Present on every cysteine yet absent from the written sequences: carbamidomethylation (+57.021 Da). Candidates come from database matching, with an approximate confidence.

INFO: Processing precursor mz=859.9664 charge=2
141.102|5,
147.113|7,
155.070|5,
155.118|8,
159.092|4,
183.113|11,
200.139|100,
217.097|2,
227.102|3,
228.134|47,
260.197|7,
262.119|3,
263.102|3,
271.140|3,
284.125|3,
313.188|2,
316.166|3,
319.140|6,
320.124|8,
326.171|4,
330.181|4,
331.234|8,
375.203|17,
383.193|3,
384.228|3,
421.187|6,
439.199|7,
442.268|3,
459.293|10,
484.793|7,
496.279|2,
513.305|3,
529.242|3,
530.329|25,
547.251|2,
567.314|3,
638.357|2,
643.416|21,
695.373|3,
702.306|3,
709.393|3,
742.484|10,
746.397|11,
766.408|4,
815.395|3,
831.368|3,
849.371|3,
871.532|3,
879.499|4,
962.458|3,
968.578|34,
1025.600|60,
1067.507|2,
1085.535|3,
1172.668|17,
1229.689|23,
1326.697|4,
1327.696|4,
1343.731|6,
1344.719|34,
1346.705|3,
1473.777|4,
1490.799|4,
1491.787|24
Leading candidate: NIFNGFGPEVIAQALK via the M+1 peak, probability 90%
PTMs: none; Explained intensity: 71%; Backbone bonds with an ion: 14 of 15; Precursor neutral mass: 1717.918 Da (M+1 peak); Order not fixed by the main ion series: N1-I2
Annotated peaks:
141.102|5 <unknown>,
147.113|7 <y1>,
155.070|5 <unknown>,
155.118|8 <unknown>,
159.092|4 <unknown>,
183.113|11 <unknown>,
200.139|100 <a2>,
217.097|2 <unknown>,
227.102|3 <int. PE>,
228.134|47 <b2>,
260.197|7 <y2>,
262.119|3 <int. FN>,
263.102|3 <unknown>,
271.140|3 <int. AQA>,
284.125|3 <int. GPE>,
313.188|2 <int. IAQ>,
316.166|3 <unknown>,
319.140|6 <int. FNG>,
320.124|8 <unknown>,
326.171|4 <int. PEV>,
330.181|4 <unknown>,
331.234|8 <y3>,
375.203|17 <b3>,
383.193|3 <int. GPEV>,
384.228|3 <unknown>,
421.187|6 <unknown>,
439.199|7 <unknown>,
442.268|3 <y4-NH3>,
459.293|10 <y4>,
484.793|7 <y9(2+)>,
496.279|2 <unknown>,
513.305|3 <y10(2+)>,
529.242|3 <b5-NH3>,
530.329|25 <y5>,
547.251|2 <unknown>,
567.314|3 <unknown>,
638.357|2 <unknown>,
643.416|21 <y6>,
695.373|3 <unknown>,
702.306|3 <unknown>,
709.393|3 <unknown>,
742.484|10 <y7>,
746.397|11 <unknown>,
766.408|4 <unknown>,
815.395|3 <unknown>,
831.368|3 <unknown>,
849.371|3 <unknown>,
871.532|3 <y8>,
879.499|4 <unknown>,
962.458|3 <unknown>,
968.578|34 <y9>,
1025.600|60 <y10>,
1067.507|2 <unknown>,
1085.535|3 <unknown>,
1172.668|17 <y11>,
1229.689|23 <y12>,
1326.697|4 <y13-NH3>,
1327.696|4 <y13-NH3 M+1>,
1343.731|6 <y13>,
1344.719|34 <unknown>,
1346.705|3 <unknown>,
1473.777|4 <y14-NH3>,
1490.799|4 <y14>,
1491.787|24 <unknown>

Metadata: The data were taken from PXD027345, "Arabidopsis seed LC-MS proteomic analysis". Taxon: Arabidopsis thaliana. The peptides result from digestion with trypsin. Measured on Q Exactive HF (HCD).